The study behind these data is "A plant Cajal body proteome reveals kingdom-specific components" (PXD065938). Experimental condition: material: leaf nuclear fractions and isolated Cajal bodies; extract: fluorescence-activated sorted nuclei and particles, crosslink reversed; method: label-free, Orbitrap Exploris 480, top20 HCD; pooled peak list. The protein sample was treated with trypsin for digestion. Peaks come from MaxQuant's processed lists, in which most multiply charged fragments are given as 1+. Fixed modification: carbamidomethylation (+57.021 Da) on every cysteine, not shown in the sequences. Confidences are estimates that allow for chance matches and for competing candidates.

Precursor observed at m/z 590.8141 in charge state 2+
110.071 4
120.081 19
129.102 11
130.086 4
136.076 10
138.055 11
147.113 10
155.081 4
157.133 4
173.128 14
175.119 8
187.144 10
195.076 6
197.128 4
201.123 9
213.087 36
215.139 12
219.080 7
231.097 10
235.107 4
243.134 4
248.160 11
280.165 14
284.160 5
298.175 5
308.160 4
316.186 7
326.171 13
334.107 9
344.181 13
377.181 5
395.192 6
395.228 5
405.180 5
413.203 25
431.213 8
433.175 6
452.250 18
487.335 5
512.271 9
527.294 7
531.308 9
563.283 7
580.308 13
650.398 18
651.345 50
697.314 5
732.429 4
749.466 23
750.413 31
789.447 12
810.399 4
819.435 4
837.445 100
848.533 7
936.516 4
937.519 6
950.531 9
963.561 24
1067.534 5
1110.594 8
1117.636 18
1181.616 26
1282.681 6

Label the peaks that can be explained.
{"147.113": "y1", "248.160": "y2", "395.228": "y3", "452.250": "y4", "580.308": "y5", "651.345": "y6", "750.413": "y7", "837.445": "y8", "950.531": "y9", "231.097": "b2", "344.181": "b3", "431.213": "b4", "129.102": "y1-H2O", "130.086": "y1-NH3", "563.283": "y5-NH3", "819.435": "y8-H2O", "213.087": "b2-H2O", "413.203": "b4-H2O", "512.271": "b5-H2O", "316.186": "a3", "173.128": "internal LS-CO", "187.144": "internal TL-CO", "197.128": "internal TL-H2O", "201.123": "internal LS", "215.139": "internal TL", "120.081": "immonium F"}

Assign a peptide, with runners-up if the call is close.
[Acetyl]-STLSVAQGFTK [very strong, 99%]

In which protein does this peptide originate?
GDT1 family protein (LOC104241969, A0A1U7Y7L8, Nicotiana sylvestris), residues 2 to 12; number of other genes with the same peptide: 1.

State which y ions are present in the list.
y1, y2, y3, y4, y5, y6, y7, y8 and y9.